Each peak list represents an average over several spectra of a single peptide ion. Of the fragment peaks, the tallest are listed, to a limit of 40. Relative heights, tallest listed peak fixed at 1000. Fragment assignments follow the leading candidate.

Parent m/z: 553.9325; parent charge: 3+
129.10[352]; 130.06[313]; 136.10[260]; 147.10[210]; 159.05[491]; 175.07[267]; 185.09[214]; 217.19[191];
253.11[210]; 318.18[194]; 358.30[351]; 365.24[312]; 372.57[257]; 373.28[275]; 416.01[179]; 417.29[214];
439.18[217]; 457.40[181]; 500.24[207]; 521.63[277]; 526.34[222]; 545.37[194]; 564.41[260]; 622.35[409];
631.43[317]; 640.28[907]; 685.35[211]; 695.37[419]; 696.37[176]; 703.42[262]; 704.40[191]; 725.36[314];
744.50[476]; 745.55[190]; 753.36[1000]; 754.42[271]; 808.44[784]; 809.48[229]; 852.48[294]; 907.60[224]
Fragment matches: 129.10 = y1-H2O; 147.10 = y1; 253.11 = b2; 318.18 = y3; 417.29 = y4; 439.18 = b4; 526.34 = b5; 564.41 = y5; 622.35 = b11^2+; 640.28 = b6; 695.37 = y6; 696.37 = y6 M+1; 753.36 = b7; 754.42 = b7 M+1; 808.44 = y7; 809.48 = y7 M+1; 852.48 = b8; 907.60 = y8
ID: DHADSNIVIMM(ox)VGNK, highly likely, 95%; or DHADSNIVIM(ox)MVGNK, less likely, 5%
Intensity explained: 53% | Bonds covered: 11 of 14

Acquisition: Sample from Zea mays. Fragmentation was carried out by HCD. MS2 resolution: low (0.5 m/z tolerance).